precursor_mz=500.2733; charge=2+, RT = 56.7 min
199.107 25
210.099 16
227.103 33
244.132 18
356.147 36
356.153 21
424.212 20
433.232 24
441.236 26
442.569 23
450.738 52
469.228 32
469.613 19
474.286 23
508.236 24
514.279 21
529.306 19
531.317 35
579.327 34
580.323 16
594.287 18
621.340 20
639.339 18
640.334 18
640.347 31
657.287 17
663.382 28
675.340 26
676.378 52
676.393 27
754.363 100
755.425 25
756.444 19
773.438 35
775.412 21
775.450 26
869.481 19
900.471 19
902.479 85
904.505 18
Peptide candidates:
#1 PEELGLDKV [99%]
PTMs: none
Calculated mass: 998.5284 Da
Precursor mass error: +3.6 ppm
Matched intensity: 46%
Backbone bonds with an ion: 7 of 8
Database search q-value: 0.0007
Source protein: Cytochrome c oxidase subunit 5A, mitochondrial (Cox5a, P12787)
Location: 138-146
Taxon: Mus musculus
Precursor neutral mass: 998.532 Da
Order taken from the database: K8-V9
Fragment ions: y4 at 474.286; y5 at 531.317; y7 at 773.438; y8 at 902.479; b2 at 227.103; b3 at 356.147; b4 at 469.228; b6 at 639.339; b7 at 754.363; y5-NH3 at 514.279; y7-H2O at 755.425; b5-H2O at 508.236; a2 at 199.107; a4 at 441.236

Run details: The sample was taken from Mus musculus. Recorded for this sample: material: liver; extract: endogenous peptide extract. Note that the peptides were measured with no protease digestion. What were the spectra measured on? timsTOF HT.